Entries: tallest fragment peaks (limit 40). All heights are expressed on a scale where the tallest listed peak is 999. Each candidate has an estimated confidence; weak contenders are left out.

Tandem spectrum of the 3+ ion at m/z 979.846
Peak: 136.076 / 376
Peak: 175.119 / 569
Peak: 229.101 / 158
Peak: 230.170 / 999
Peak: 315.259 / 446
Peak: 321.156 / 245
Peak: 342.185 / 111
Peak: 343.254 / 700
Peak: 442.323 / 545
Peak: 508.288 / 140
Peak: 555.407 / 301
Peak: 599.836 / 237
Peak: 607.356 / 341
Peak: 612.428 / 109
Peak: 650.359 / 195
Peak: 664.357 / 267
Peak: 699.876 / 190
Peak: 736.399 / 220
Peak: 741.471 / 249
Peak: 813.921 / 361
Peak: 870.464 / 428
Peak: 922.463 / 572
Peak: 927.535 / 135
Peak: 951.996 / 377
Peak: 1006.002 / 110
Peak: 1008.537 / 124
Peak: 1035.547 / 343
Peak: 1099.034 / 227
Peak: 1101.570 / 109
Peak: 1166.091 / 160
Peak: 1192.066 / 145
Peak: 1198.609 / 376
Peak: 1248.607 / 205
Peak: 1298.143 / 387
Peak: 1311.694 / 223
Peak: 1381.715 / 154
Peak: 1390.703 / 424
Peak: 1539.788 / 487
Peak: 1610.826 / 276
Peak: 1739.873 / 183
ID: [TMT6plex]-IVIGEGERDEAPMLYIGEEVGIYR, 99%
PTMs: a TMT 6/10/11-plex tag on the N-terminus | Chemical formula: C128[13C]4H210N31[15N]O41S | Intensity explained: 95% | Cleavages seen: 17 of 23 | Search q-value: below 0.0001 | Protein: D-fructose 1,6-bisphosphatase class 2/sedoheptulose 1,7-bisphosphatase (Synpcc7942_0505, Q31QY2) | Residues: 53-76 | Organism: Synechococcus elongatus | Measured neutral mass: 2936.516 Da | Order taken from the database: G6-E7, R8-D9, P12-M13, G17-E18, G21-Y23
Matched peaks: 136.076 (imm. Y), 175.119 (y1), 229.101 (internal PM), 230.170 (whole tag), 315.259 (a1), 321.156 (y2-NH3), 342.185 (internal PML), 343.254 (b1), 442.323 (b2), 508.288 (y4), 555.407 (b3), 599.836 (b9++), 607.356 (y5), 612.428 (b4), 664.357 (b10++), 699.876 (b11++), 736.399 (y6), 741.471 (b5), 813.921 (b13++), 870.464 (b14++), 922.463 (y8), 927.535 (b7), 951.996 (b15++), 1006.002 (y17++), 1008.537 (b16++), 1035.547 (y9), 1099.034 (y19++), 1101.570 (b18++), 1166.091 (b19++), 1192.066 (y21++), 1198.609 (y10), 1248.607 (y22++), 1298.143 (y23++), 1311.694 (y11), 1381.715 (b11-NH3), 1539.788 (y13), 1610.826 (y14), 1739.873 (y15)

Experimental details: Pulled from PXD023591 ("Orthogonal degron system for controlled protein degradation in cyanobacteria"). The sample was prepared from Synechococcus elongatus PCC 7942 = FACHB-805. Conditions of this sample: strain: PCC 7942; method: TMT labelling, nanoLC-MS/MS Q Exactive HF-X, HCD DDA; mixed conditions: uninduced, 2 h induced, 4 h induced degron system (3 replicates each). The proteins had been digested by trypsin.